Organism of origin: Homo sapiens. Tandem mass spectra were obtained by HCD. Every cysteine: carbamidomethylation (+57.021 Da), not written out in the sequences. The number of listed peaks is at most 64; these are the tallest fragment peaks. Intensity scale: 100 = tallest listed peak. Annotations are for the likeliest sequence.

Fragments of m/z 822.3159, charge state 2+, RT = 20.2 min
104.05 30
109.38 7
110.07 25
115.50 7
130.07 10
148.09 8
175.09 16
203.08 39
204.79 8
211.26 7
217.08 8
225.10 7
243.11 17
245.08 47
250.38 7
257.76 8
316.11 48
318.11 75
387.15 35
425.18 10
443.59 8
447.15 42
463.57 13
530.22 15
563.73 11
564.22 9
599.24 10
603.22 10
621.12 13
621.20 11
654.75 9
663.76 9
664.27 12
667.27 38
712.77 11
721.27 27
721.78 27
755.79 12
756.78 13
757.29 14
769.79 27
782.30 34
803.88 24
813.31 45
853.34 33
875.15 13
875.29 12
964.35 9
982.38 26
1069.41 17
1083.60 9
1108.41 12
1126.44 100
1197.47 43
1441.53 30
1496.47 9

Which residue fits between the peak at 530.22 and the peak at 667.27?
The spacing of 137.05 matches histidine (H), whose residue mass is 137.06.

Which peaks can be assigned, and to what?
y2 (243.11), y5 (530.22), y6 (667.27), y7 (782.30), y8 (853.34), y9 (982.38), y10 (1069.41), y11 (1126.44), y11++ (563.73), y12 (1197.47), y12++ (599.24), y13++ (663.76), y14 (1441.53), y14++ (721.27), y15++ (756.78), b2 (203.08), b3 (318.11), b4 (447.15), b15++ (769.79), y2-H2O (225.10), y9-H2O (964.35), y11-H2O (1108.41), y13-H2O++ (654.75), a2 (175.09), precursor-H2O++ (813.31), DE internal (245.08), ADE internal (316.11), ADEA internal (387.15), HEGT internal (425.18), Imm-M (104.05), Imm-H (110.07), y14++ isotope (721.78), y15++ isotope (757.29)

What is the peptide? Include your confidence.
MADEAGSEADHEGTHS [99%]

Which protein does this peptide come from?
Fibrinogen alpha chain (FGA, P02671), residues 603 to 618.

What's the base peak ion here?
m/z 1126.44 = y11; the last 11 residues (GSEADHEGTHS), charge 1+.

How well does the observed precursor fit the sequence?
Theoretical m/z = 822.3155, thus error = +0.4 ppm.

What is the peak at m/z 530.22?
For m/z 530.22, the assignment is y5: the last 5 residues (EGTHS), charge 1+.